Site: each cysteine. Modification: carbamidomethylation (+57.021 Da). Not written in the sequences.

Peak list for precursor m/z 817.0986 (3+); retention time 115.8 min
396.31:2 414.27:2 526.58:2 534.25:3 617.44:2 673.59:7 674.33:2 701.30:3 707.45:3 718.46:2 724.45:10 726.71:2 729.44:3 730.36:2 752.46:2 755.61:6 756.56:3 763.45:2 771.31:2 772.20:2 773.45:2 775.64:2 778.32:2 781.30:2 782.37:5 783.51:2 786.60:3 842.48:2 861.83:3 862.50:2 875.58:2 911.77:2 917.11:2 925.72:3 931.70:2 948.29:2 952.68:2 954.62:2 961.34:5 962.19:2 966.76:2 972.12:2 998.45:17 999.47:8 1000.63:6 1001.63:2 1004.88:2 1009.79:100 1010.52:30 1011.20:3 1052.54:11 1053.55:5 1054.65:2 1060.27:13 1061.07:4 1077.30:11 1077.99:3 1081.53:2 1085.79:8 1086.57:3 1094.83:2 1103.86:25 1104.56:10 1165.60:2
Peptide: SGVSTPAQVLGSAELPILADHVCK (prob. 99%)
Mods: only the fixed ones | Formula: C106H177N29O35S | Theoretical neutral mass: 2448.2683 Da | Matched intensity: 44% | Protein: Tequila, isoform G (teq, Q9VSU2) | Protein positions: 2685-2708 | Protein's organism: Drosophila melanogaster | Observed mass: 2448.274 Da
Peak assignments: y19++ (1009.79); y21++ (1103.86); y20++ (1060.27); y9 (1052.54); y14++ (755.61); y9 iso1 (1053.55); y17++ (925.72); y6 (729.44); y7 (842.48)

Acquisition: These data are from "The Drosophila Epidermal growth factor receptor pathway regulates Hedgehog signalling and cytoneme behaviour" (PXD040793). The analysed material came from Drosophila melanogaster. Conditions of this sample: material: whole larvae; genotype: act-Gal4, Gal80ts > UAS-Ihog-RFP; treatment: RFP-Trap pull-down of Ihog-RFP; time: 18 h transgene expression; extract: RFP-Trap immunoprecipitate. Peptides were produced with trypsin as the protease. The instrument in this experiment was LTQ Orbitrap Velos; ions were fragmented by CID. The fragment scans are low resolution (about ±0.5 m/z).